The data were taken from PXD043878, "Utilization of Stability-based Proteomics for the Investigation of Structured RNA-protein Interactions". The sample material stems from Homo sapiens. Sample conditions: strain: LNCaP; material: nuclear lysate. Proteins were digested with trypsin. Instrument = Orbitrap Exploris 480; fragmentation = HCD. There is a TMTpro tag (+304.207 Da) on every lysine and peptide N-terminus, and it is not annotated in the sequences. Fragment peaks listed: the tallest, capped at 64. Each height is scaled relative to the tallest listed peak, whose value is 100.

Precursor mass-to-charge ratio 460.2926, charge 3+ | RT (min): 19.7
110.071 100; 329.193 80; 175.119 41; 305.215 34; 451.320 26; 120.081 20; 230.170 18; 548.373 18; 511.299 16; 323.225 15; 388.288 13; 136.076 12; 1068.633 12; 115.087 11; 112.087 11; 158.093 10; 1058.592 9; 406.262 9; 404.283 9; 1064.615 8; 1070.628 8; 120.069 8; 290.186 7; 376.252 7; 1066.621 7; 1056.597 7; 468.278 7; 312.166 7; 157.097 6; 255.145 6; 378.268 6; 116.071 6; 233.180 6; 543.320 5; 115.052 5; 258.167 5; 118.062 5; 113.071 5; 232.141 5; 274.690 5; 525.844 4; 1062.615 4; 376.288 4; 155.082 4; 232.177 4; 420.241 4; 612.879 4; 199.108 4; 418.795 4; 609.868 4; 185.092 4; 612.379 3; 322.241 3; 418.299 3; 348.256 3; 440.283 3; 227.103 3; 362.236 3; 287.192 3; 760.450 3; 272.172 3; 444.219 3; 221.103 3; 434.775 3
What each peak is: {"329.193": "y3", "175.119": "y1", "305.215": "whole tag", "112.087": "imm R-NH3", "158.093": "y1-NH3", "404.283": "b1", "312.166": "y3-NH3", "255.145": "y2-NH3", "525.844": "b4^2", "376.288": "a1", "418.795": "b2^2", "272.172": "y2", "444.219": "y4"}
Proposed sequence: VKVDGPR
Conf.: firm, 99%
Other contenders: none
Formula: C49[13C]14H109N13[15N]4O16
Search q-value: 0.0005
Precursor neutral mass: 1377.856 Da
Residues whose order the peaks leave open: none